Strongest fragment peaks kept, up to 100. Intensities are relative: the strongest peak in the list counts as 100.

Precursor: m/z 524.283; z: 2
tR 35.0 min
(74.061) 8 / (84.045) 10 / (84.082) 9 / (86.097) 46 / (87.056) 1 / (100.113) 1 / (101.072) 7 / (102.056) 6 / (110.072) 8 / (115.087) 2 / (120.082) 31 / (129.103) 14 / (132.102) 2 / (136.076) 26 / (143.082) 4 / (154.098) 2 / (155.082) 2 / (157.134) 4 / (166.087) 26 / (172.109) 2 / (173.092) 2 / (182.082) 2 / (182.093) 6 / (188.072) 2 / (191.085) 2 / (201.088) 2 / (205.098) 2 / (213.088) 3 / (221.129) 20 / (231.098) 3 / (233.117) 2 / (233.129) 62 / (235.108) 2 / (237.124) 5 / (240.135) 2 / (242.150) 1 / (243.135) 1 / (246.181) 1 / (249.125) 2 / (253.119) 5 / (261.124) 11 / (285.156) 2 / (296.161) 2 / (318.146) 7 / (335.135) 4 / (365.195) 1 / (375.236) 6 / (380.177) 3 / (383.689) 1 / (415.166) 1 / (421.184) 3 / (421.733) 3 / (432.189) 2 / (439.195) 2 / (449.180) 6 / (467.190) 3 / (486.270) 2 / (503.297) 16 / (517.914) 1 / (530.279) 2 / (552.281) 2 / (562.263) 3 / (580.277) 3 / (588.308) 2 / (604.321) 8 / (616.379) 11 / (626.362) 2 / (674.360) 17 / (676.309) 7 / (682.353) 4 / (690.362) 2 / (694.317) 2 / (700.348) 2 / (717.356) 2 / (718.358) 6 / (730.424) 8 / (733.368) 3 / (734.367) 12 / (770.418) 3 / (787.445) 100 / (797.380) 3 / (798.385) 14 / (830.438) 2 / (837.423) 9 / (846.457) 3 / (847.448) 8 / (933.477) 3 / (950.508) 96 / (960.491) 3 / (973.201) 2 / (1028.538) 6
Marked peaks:
* 132.102 = y1 +L
* 375.236 = y3 +SR
* 503.297 = y4 +Q
* 616.379 = y5 +I
* 730.424 = y6 +N
* 787.445 = y7 +G
* 950.508 = y8 +Y
* 261.124 = b2 +PY
* 318.146 = b3 +G
* 432.189 = b4 +N
* 486.270 = y4-NH3
* 770.418 = y7-NH3
* 933.477 = y8-NH3
* 415.166 = b4-NH3
* 233.129 = a2
* 242.150 = internal IQ
* 285.156 = internal GNI
* 335.135 = internal YGN
* 84.045 = Imm-Q-NH3
* 86.097 = Imm-L/I
* 87.056 = Imm-N
* 101.072 = Imm-Q
* 136.076 = Imm-Y
Best candidate: PYGNIQSRL [99%]
PTMs: none; Chemical formula: C46H74N14O14; Calculated mass: 1046.5509 Da; Share of listed intensity explained: 56%; Bond coverage: 7 of 8; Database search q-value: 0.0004; Source protein: Polypeptide N-acetylgalactosaminyltransferase 2 (GALNT2, Q10471); Position in protein: 407-415; Taxon: Homo sapiens; Measured neutral mass: 1046.551 Da
Likely co-fragmented peptide: EEAHLNTSF (2+, m/z 524.24): y1 166.087, y2 253.119, b4 467.190, b5 580.277, b6 694.317, y6 718.358

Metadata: Sample: Homo sapiens. The sample: material: ovarian tumor tissue; clinical group: high-grade serous ovarian carcinoma; extract: MHC class I immunoprecipitated peptides (W6/32). The spectra come from peptides that were not subjected to protease digestion. Instrument: Q Exactive HF.